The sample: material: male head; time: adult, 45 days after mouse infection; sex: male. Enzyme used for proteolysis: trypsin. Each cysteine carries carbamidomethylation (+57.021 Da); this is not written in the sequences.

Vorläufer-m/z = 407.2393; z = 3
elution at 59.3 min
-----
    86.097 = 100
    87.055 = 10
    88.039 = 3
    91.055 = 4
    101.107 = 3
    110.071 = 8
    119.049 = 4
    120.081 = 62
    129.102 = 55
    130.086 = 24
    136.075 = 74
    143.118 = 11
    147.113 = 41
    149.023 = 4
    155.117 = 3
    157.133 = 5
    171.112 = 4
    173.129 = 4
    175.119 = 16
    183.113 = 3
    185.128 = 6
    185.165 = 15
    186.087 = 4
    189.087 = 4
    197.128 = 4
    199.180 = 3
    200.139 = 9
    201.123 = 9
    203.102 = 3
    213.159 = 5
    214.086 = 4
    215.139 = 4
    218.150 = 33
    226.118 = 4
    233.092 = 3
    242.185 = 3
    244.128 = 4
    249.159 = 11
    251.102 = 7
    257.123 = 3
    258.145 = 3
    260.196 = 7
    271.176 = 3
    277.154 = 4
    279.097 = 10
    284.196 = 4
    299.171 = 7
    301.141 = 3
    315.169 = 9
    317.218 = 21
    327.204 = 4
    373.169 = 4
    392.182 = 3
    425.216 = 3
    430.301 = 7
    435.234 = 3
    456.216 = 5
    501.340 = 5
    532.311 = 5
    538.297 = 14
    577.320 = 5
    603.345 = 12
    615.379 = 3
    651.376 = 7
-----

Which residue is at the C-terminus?
Lysine, K.

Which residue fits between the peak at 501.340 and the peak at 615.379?
The residue mass of asparagine (N) is 114.043, which matches the gap of 114.039.

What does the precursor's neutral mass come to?
1218.696 Da = 3 × (m/z − 1.00728).

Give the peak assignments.
y(1) +K	147.113
y(2) +A	218.150
y(3) +V	317.218
y(4) +L	430.301
y(5) +A	501.340
y(6) +N	615.379
b(2) +LK	242.185
y(1)-H2O	129.102
y(1)-NH3	130.086
y(2)-H2O	200.139
y(2)-NH3	201.123
internal VA-CO	143.118
internal AL-CO	157.133
internal VA	171.112
internal AL	185.128
internal LV-CO	185.165
internal NA	186.087
internal LV	213.159
internal KD	244.128
internal ALV	284.196
internal NAL	299.171
imm(L/I)	86.097
imm(N)	87.055
imm(D)	88.039
imm(K)	101.107
imm(F)	120.081

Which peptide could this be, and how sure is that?
1. LKDTFNALVAK, confident, 99%

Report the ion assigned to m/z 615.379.
m/z 615.379 is labelled y(6), which refers to the last 6 residues (NALVAK), charge 1+.

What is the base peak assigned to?
That peak, m/z 86.097, is imm(L/I): the immonium ion of leucine or isoleucine.

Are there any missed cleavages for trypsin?
The count is 1, after K2.